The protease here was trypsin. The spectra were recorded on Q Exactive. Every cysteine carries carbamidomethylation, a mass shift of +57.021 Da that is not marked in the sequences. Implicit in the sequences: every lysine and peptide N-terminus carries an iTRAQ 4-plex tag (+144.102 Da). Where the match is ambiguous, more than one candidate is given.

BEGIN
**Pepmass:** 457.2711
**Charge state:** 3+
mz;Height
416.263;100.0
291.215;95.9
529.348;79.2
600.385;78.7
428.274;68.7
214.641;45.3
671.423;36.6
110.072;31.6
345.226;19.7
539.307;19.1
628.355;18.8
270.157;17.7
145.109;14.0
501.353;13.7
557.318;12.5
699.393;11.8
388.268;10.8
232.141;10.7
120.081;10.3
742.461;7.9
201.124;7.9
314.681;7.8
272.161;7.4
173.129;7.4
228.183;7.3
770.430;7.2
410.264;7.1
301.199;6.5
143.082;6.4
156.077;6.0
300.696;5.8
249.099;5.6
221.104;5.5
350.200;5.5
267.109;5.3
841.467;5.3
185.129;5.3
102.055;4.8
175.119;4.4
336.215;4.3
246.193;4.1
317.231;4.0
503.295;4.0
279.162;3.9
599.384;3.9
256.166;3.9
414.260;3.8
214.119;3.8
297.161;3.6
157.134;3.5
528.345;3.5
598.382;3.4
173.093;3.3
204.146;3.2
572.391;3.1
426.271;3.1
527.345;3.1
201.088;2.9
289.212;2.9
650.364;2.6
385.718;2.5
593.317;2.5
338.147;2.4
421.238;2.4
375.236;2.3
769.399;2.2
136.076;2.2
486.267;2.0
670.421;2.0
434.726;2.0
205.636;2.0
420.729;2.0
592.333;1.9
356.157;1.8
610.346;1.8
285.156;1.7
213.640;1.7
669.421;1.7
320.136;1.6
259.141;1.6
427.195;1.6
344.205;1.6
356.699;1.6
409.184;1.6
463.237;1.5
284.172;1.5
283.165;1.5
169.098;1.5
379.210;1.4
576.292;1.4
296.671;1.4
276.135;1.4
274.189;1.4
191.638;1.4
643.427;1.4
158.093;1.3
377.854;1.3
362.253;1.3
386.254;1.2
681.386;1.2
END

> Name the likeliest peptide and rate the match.
SLALAAAAEHK
P(correct): 0.99

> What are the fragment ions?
{"y1 +K": 291.215, "y2 +H": 428.274, "y2++": 214.641, "y3 +E": 557.318, "y3++": 279.162, "y4 +A": 628.355, "y4++": 314.681, "y5 +A": 699.393, "y5++": 350.200, "y6 +A": 770.430, "y6++": 385.718, "y7 +A": 841.467, "y7++": 421.238, "b1 +S": 232.141, "b2 +L": 345.226, "b3 +A": 416.263, "b4 +L": 529.348, "b5 +A": 600.385, "b6 +A": 671.423, "b7 +A": 742.461, "y1-NH3": 274.189, "y2-H2O": 410.264, "y3-H2O": 539.307, "y3-H2O++": 270.157, "y4-H2O": 610.346, "y5-H2O": 681.386, "a1": 204.146, "a2": 317.231, "a3": 388.268, "a4": 501.353, "a5": 572.391, "a6": 643.427, "internal-AA": 143.082, "internal-LA-CO": 157.134, "internal-AE-CO": 173.093, "internal-LA": 185.129, "internal-AE": 201.088, "internal-AAA": 214.119, "internal-EH-H2O": 249.099, "internal-ALA": 256.166, "internal-EH": 267.109, "internal-AAAA": 285.156, "internal-AEH-H2O": 320.136, "internal-AEH": 338.147, "internal-AAEH": 409.184, "imm. E": 102.055, "imm. H": 110.072, "whole tag": 145.109}